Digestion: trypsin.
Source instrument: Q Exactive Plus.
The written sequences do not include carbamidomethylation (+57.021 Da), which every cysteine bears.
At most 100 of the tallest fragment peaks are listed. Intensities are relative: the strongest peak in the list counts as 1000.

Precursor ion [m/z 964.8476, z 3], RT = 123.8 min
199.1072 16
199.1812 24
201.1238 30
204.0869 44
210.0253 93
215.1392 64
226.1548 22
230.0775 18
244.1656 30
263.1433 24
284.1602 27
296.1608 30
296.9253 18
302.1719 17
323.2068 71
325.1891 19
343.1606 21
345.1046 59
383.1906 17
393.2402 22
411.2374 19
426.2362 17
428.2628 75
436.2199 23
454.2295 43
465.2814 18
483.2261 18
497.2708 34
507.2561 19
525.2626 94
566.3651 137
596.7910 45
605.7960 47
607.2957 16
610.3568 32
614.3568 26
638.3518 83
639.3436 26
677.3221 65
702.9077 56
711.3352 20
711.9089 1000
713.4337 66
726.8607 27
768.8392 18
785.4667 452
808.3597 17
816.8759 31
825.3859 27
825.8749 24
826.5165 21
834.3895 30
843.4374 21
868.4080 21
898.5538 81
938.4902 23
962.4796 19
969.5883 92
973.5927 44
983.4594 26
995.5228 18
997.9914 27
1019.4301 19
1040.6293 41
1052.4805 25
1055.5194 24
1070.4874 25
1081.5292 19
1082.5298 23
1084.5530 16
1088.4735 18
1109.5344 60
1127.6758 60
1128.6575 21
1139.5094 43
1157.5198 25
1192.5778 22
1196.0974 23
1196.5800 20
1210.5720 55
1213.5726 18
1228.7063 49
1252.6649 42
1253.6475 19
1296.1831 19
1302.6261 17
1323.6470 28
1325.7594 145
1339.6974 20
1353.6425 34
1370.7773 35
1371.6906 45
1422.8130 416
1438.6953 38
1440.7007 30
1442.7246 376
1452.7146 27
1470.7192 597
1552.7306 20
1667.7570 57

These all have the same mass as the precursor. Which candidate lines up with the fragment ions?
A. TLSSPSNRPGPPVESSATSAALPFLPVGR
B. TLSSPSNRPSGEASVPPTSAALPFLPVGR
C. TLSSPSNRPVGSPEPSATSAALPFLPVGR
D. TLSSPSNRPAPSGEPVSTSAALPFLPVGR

(B)

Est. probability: 0.99
Marked peaks: int. PT = 199.11, int. LS = 201.12, b2 = 215.14, b3-H2O = 284.16, int. PPT = 296.16, b3 = 302.17, int. PPTS = 383.19, y7 2+ = 393.24, y4-NH3 = 411.24, y4 = 428.26, int. PPTSA = 454.23, b12 2+ = 607.30, b14-H2O 2+ = 677.32, y14-H2O 2+ = 702.91, y14 2+ = 711.91, b15-H2O 2+ = 726.86, y7 = 785.47, b8 = 843.44, y8 = 898.55, b20 2+ = 962.48, y9 = 969.59, b21 2+ = 997.99, y10 = 1040.63, b12 = 1213.57, y12 = 1228.71, y25 2+ = 1252.66, y26 2+ = 1296.18, y13 = 1325.76, y27 2+ = 1339.70, b14-H2O = 1353.64, y14 = 1422.81, a15 = 1442.72, b15-H2O = 1452.71, b15 = 1470.72